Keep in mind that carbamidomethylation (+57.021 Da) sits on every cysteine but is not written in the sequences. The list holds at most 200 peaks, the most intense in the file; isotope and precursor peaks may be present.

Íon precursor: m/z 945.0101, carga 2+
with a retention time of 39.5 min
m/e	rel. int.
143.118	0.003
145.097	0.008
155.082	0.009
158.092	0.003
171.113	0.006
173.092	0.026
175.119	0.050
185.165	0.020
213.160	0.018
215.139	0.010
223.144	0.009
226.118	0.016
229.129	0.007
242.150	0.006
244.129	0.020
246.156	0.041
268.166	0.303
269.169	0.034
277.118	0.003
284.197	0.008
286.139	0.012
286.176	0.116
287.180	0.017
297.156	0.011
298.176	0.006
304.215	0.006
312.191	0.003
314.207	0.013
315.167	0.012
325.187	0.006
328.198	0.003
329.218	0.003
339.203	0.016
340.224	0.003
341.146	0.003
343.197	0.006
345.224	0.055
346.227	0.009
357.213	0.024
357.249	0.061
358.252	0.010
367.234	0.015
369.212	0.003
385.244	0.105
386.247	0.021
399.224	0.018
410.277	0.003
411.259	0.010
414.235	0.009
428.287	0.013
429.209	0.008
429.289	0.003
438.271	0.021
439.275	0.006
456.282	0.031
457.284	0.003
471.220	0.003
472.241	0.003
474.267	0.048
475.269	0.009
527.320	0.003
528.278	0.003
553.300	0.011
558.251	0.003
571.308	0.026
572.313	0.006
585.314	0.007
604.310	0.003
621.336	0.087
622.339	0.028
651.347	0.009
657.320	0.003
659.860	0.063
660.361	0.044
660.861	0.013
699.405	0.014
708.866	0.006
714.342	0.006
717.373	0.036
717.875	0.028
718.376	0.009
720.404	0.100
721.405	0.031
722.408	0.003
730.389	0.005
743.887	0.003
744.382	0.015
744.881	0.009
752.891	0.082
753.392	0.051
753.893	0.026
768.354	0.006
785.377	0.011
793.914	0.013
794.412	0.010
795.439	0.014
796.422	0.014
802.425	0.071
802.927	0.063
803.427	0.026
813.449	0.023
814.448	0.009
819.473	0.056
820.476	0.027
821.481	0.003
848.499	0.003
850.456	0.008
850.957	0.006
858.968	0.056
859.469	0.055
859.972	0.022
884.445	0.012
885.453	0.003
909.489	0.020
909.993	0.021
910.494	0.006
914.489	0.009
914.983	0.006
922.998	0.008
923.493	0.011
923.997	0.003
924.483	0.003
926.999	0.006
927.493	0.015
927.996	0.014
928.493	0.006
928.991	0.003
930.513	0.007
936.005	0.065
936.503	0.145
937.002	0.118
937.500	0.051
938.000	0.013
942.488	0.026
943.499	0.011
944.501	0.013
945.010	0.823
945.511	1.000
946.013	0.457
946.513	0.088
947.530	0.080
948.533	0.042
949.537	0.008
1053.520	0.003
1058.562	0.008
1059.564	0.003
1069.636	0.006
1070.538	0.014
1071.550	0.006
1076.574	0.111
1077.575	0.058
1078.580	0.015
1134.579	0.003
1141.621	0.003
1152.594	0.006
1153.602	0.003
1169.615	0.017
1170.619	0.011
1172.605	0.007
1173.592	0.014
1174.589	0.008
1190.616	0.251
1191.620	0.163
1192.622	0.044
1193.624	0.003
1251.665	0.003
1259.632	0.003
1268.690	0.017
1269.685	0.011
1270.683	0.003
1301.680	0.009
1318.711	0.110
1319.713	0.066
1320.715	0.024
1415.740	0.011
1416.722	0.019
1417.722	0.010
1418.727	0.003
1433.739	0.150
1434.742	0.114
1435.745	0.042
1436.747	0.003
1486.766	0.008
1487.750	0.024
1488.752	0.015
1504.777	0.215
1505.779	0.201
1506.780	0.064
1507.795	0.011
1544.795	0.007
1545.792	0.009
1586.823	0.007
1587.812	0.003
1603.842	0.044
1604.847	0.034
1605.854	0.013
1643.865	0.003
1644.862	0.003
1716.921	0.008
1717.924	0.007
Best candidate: ATLVADKNEQVVFEVAR
ID confidence: high, 99%
Formula: C83H137N23O27; Bond coverage: 16 of 16; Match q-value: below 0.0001; Protein: Large ribosomal subunit protein uL23 (rplW, Q0K621); Residues: 24-40; Residues the ladder does not order: none
Interpreted peaks: 945.511 is precursor++ isotope, 945.010 is precursor++, 946.013 is precursor++ 2nd isotope, 268.166 is b3-H2O, 1190.616 is y10, 1504.777 is y13, 1505.779 is y13 isotope, 1191.620 is y10 isotope, 1433.739 is y12, 936.503 is precursor-NH3++, 937.002 is precursor-NH3++ isotope, 286.176 is b3, 1434.742 is y12 isotope, 1076.574 is y9, 1318.711 is y11, 385.244 is b4, 720.404 is y6, 946.513 is precursor++ 3rd isotope, 621.336 is y5, 752.891 is y13++, 947.530 is y8, 802.425 is y14++, 1319.713 is y11 isotope, 936.005 is precursor-H2O++, 1506.780 is y13 2nd isotope, 802.927 is y14++ isotope, 659.860 is y11++, 357.249 is a4, 1077.575 is y9 isotope, 819.473 is y7, 858.968 is y15++, 345.224 is y3, 859.469 is y15++ isotope, 753.392 is y13++ isotope, 937.500 is precursor-NH3++ 2nd isotope, 175.119 is y1, 474.267 is y4, 1603.842 is y14, 1192.622 is y10 2nd isotope, 660.361 is y11++ isotope, 1435.745 is y12 2nd isotope, 948.533 is y8 isotope, 246.156 is y2, 717.373 is y12++, 269.169 is b3-H2O isotope, 1604.847 is y14 isotope, 456.282 is b5, 721.405 is y6 isotope, 622.339 is y5 isotope, 717.875 is y12++ isotope, 820.476 is y7 isotope, 571.308 is b6, 173.092 is b2, 753.893 is y13++ 2nd isotope, 942.488 is b9, 803.427 is y14++ 2nd isotope, 1320.715 is y11 2nd isotope, 1487.750 is y13-NH3, 813.449 is b8, 859.972 is y15++ 2nd isotope, 438.271 is b5-H2O, 909.993 is y16++ isotope, 386.247 is b4 isotope, 909.489 is y16++, 185.165 is LV-CO internal, 244.129 is DK internal, 1416.722 is y12-NH3, 213.160 is LV internal, 399.224 is LVAD internal, 1169.615 is b11, 1268.690 is b12, 287.180 is b3 isotope, 367.234 is b4-H2O, 1488.752 is y13-NH3 isotope, 1078.580 is y9 2nd isotope, 744.382 is y13-NH3++, 1070.538 is b10, 1173.592 is y10-NH3, 795.439 is b8-H2O, 699.405 is b7, 796.422 is b8-NH3, 660.861 is y11++ 2nd isotope, 1605.854 is y14 2nd isotope, 793.914 is y14-NH3++, 938.000 is precursor-NH3++ 3rd isotope, 314.207 is TLV internal, 428.287 is a5, 315.167 is ADK internal, 286.139 is VAD internal, 1170.619 is b11 isotope, 1507.795 is y13 3rd isotope, 553.300 is b6-H2O, 943.499 is b9 isotope, 1269.685 is b12 isotope, 794.412 is y14-NH3++ isotope, 358.252 is a4 isotope, 1417.722 is y12-NH3 isotope, 215.139 is TL internal, 651.347 is y11-NH3++, 155.082 is b2-H2O, 718.376 is y12++ 2nd isotope, 914.489 is a9, 414.235 is VADK internal, 475.269 is y4 isotope, 744.881 is y13-NH3++ isotope, 814.448 is b8 isotope, 1545.792 is b14 isotope, 346.227 is y3 isotope, 1301.680 is y11-NH3, 1174.589 is y10-NH3 isotope, 1716.921 is y15, 949.537 is y8 2nd isotope, 145.097 is a2, 1486.766 is y13-H2O, 850.456 is y15-NH3++, 1058.562 is y9-H2O, 284.197 is LVA internal, 429.209 is ADKN internal, 1544.795 is b14, 930.513 is y8-NH3, 1586.823 is y14-NH3, 585.314 is b11++, 229.129 is y2-NH3, 1717.924 is y15 isotope, 1172.605 is y10-H2O, 439.275 is b5-H2O isotope, 850.957 is y15-NH3++ isotope, 1152.594 is b11-NH3, 910.494 is y16++ 2nd isotope, 572.313 is b6 isotope, 171.113 is VA internal, 1071.550 is b10 isotope, 708.866 is y12-NH3++, 457.284 is b5 isotope, 1059.564 is y9-H2O isotope, 1436.747 is y12 3rd isotope, 821.481 is y7 2nd isotope, 1193.624 is y10 3rd isotope, 722.408 is y6 2nd isotope, 1643.865 is b15, 1251.665 is b12-NH3, 924.483 is b9-H2O, 1418.727 is y12-NH3 2nd isotope, 1153.602 is b11-NH3 isotope, 1053.520 is b10-NH3, 1270.683 is b12 2nd isotope, 604.310 is y5-NH3, 143.118 is VA-CO internal, 1141.621 is a11, 743.887 is y13-H2O++, 429.289 is a5 isotope, 158.092 is y1-NH3, 328.198 is y3-NH3, 471.220 is NEQV internal, 1644.862 is b15 isotope, 277.118 is FE internal

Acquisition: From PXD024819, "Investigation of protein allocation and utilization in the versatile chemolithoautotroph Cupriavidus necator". The biological source of the sample is Cupriavidus necator H16. Sample details: strain: H16 (DSM 428); genome: GCA_000009285.2; material: whole cells; setting: chemostat steady state; medium: minimal medium, ammonium limitation (fructose carbon source); dilution rate: 0.25 per hour. enzyme=trypsin. Tandem mass spectra were obtained on Q Exactive HF by means of HCD fragmentation.